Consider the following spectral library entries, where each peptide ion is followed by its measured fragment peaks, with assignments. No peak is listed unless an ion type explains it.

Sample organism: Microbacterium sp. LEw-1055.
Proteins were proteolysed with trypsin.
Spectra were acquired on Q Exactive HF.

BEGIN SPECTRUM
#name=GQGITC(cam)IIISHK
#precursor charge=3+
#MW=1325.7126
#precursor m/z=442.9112
m/z (Th), abundance, Ion
101.072, 0.059, imm. Q
110.072, 0.678, imm. H
129.102, 1.000, y1-H2O
130.086, 0.254, y1-NH3
133.043, 0.206, imm. C(cam)
143.118, 0.761, int GI-CO
147.113, 0.345, y1
158.093, 0.051, a2
169.060, 0.452, b2-NH3
171.113, 0.276, int GI
186.087, 0.328, b2
225.099, 0.411, b3-H2O
227.175, 0.058, int II
243.108, 0.167, b3
246.127, 0.160, int C(cam)I-CO
262.084, 0.275, int TC(cam)
266.161, 0.209, y2-H2O
274.122, 0.068, int C(cam)I
284.170, 0.354, y2
338.183, 0.069, b4-H2O
353.194, 0.082, y3-H2O
371.204, 0.468, y3
484.288, 0.325, y4
597.369, 0.263, y5
710.453, 0.074, y6
END SPECTRUM
ID confidence: 99%

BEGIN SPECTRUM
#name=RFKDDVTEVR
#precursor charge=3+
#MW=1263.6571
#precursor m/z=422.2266
m/z (Th), abundance, Ion
120.082, 0.445, imm. F
175.120, 1.000, y1
274.187, 0.992, y2
304.178, 0.262, b2
403.227, 0.288, y3
504.280, 0.905, y4
662.334, 0.250, b5
END SPECTRUM
ID confidence: 99%